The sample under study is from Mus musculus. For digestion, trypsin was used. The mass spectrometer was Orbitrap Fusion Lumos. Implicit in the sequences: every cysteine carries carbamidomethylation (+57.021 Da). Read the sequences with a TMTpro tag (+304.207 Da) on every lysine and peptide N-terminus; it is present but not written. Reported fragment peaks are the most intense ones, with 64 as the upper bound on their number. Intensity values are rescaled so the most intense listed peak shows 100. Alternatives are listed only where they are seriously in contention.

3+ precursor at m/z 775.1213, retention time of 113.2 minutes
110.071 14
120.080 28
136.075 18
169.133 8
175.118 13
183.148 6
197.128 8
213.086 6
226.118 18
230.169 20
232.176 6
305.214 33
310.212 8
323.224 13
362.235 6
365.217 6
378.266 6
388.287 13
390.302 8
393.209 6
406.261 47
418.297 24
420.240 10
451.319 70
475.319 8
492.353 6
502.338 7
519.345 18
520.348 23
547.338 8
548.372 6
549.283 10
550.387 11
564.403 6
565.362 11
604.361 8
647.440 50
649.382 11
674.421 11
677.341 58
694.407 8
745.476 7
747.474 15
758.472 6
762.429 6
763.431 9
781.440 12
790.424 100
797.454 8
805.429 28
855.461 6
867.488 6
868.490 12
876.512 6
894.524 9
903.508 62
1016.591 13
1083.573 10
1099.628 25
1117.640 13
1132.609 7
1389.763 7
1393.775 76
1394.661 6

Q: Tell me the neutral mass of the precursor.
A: First m/z − 1.00728, then × 3: 2322.342 Da.

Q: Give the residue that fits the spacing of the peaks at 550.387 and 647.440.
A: The spacing comes out at 97.053. That corresponds to proline (P), residue mass 97.053.

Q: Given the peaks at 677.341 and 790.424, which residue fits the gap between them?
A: A gap of 113.083 fits leucine or isoleucine (L/I), residue mass 113.084.

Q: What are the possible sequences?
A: DEQLLITVAFNQPVK, probability 99%

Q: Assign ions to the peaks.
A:
mz,ion
120.080,F immonium
169.133,int PV-CO
197.128,int PV
226.118,int QP
305.214,whole tag
420.240,b1+
451.319,y1+
549.283,b2+
550.387,y2+
647.440,y3+
677.341,b3+
758.472,y4-NH3+
762.429,a4+
790.424,b4+
903.508,b5+
1016.591,b6+
1099.628,b7-H2O+
1117.640,b7+

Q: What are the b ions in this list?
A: b1, b2, b3, b4, b5, b6 and b7.